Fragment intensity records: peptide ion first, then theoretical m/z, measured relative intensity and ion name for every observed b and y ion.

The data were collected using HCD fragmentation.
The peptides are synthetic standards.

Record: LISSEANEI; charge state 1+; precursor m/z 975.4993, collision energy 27
m/z 227.175 (I=20) (b2),
m/z 314.207 (I=16) (b3),
m/z 446.225 (I=12) (y4),
m/z 530.282 (I=32) (b5),
m/z 575.267 (I=14) (y5),
m/z 601.319 (I=36) (b6),
m/z 662.299 (I=16) (y6),
m/z 715.362 (I=34) (b7),
m/z 844.405 (I=100) (b8)

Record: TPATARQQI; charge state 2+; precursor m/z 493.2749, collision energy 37
m/z 132.102 (I=3) (y1),
m/z 199.108 (I=21) (b2),
m/z 270.145 (I=10) (b3),
m/z 363.698 (I=3) (b7(2+)),
m/z 371.193 (I=3) (b4),
m/z 427.728 (I=1) (b8(2+)),
m/z 442.751 (I=10) (y8(2+)),
m/z 544.320 (I=7) (y4),
m/z 598.331 (I=5) (b6),
m/z 615.357 (I=23) (y5),
m/z 716.405 (I=74) (y6),
m/z 726.389 (I=3) (b7),
m/z 787.442 (I=100) (y7),
m/z 854.448 (I=2) (b8),
m/z 884.495 (I=17) (y8)

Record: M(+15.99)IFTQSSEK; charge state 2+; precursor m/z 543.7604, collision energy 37
m/z 147.113 (I=35) (y1),
m/z 261.127 (I=36) (b2),
m/z 276.155 (I=17) (y2),
m/z 363.187 (I=42) (y3),
m/z 408.195 (I=21) (b3),
m/z 450.219 (I=72) (y4),
m/z 509.243 (I=1) (b4),
m/z 578.278 (I=27) (y5),
m/z 679.326 (I=76) (y6),
m/z 826.394 (I=100) (y7),
m/z 939.478 (I=9) (y8)

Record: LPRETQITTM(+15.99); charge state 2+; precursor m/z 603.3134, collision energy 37
m/z 166.053 (I=100) (y1),
m/z 267.101 (I=66) (y2),
m/z 299.171 (I=2) (b5(2+)),
m/z 363.201 (I=5) (b6(2+)),
m/z 367.245 (I=4) (b3),
m/z 368.149 (I=7) (y3),
m/z 470.267 (I=2) (b8(2+)),
m/z 496.288 (I=3) (b4),
m/z 597.336 (I=10) (b5),
m/z 725.394 (I=70) (b6),
m/z 838.478 (I=33) (b7),
m/z 939.526 (I=20) (b8),
m/z 1040.573 (I=5) (b9)

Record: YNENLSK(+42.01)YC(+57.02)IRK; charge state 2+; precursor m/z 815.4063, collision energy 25
m/z 147.113 (I=2) (y1),
m/z 278.114 (I=30) (b2),
m/z 303.214 (I=20) (y2),
m/z 407.156 (I=16) (b3),
m/z 416.298 (I=4) (y3),
m/z 521.199 (I=14) (b4),
m/z 576.329 (I=22) (y4),
m/z 612.332 (I=21) (y9(2+)),
m/z 634.283 (I=25) (b5),
m/z 676.853 (I=58) (y10(2+)),
m/z 733.875 (I=44) (y11(2+)),
m/z 739.392 (I=61) (y5),
m/z 742.354 (I=15) (b11(2+)),
m/z 891.421 (I=7) (b7),
m/z 909.497 (I=23) (y6),
m/z 996.530 (I=100) (y7),
m/z 1054.484 (I=2) (b8),
m/z 1109.614 (I=26) (y8),
m/z 1214.515 (I=3) (b9),
m/z 1223.656 (I=29) (y9),
m/z 1327.599 (I=3) (b10),
m/z 1352.699 (I=24) (y10)

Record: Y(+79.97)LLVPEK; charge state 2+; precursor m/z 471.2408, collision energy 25
m/z 147.113 (I=8) (y1),
m/z 276.155 (I=4) (y2),
m/z 357.121 (I=45) (b2),
m/z 373.208 (I=100) (y3),
m/z 470.205 (I=32) (b3),
m/z 472.277 (I=46) (y4),
m/z 569.273 (I=4) (b4),
m/z 585.361 (I=33) (y5),
m/z 698.445 (I=4) (y6)

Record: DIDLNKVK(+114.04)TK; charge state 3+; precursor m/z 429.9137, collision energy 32
m/z 147.113 (I=18) (y1),
m/z 229.118 (I=36) (b2),
m/z 248.160 (I=24) (y2),
m/z 344.145 (I=7) (b3),
m/z 359.235 (I=6) (y5(2+)),
m/z 416.256 (I=31) (y6(2+)),
m/z 472.798 (I=21) (y7(2+)),
m/z 490.298 (I=61) (y3),
m/z 530.311 (I=100) (y8(2+)),
m/z 589.367 (I=59) (y4),
m/z 717.462 (I=33) (y5),
m/z 831.505 (I=31) (y6)

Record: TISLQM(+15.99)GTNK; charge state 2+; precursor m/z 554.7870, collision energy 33
m/z 147.113 (I=14) (y1),
m/z 215.139 (I=43) (b2),
m/z 261.156 (I=11) (y2),
m/z 302.171 (I=12) (b3),
m/z 347.663 (I=2) (y6(2+)),
m/z 362.203 (I=5) (y3),
m/z 404.205 (I=3) (y7(2+)),
m/z 419.225 (I=24) (y4),
m/z 447.721 (I=1) (y8(2+)),
m/z 566.260 (I=23) (y5),
m/z 694.319 (I=24) (y6),
m/z 807.403 (I=14) (y7),
m/z 894.435 (I=100) (y8),
m/z 1007.519 (I=1) (y9)

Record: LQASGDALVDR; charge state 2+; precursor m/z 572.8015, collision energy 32
m/z 175.119 (I=16) (y1),
m/z 242.150 (I=54) (b2),
m/z 290.146 (I=5) (y2),
m/z 313.187 (I=10) (b3),
m/z 389.214 (I=8) (y3),
m/z 502.298 (I=7) (y4),
m/z 516.259 (I=1) (y10(2+)),
m/z 573.336 (I=28) (y5),
m/z 688.362 (I=5) (y6),
m/z 745.384 (I=14) (y7),
m/z 832.416 (I=36) (y8),
m/z 903.453 (I=100) (y9),
m/z 1031.512 (I=2) (y10)

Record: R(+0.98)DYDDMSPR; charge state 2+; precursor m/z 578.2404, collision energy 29
m/z 175.119 (I=6) (y1),
m/z 272.172 (I=30) (y2),
m/z 273.119 (I=5) (b2),
m/z 359.204 (I=49) (y3),
m/z 436.183 (I=2) (b3),
m/z 442.184 (I=23) (y7(2+)),
m/z 490.244 (I=48) (y4),
m/z 499.698 (I=1) (y8(2+)),
m/z 605.271 (I=73) (y5),
m/z 720.298 (I=100) (y6),
m/z 883.361 (I=66) (y7),
m/z 981.362 (I=1) (b8),
m/z 998.388 (I=33) (y8)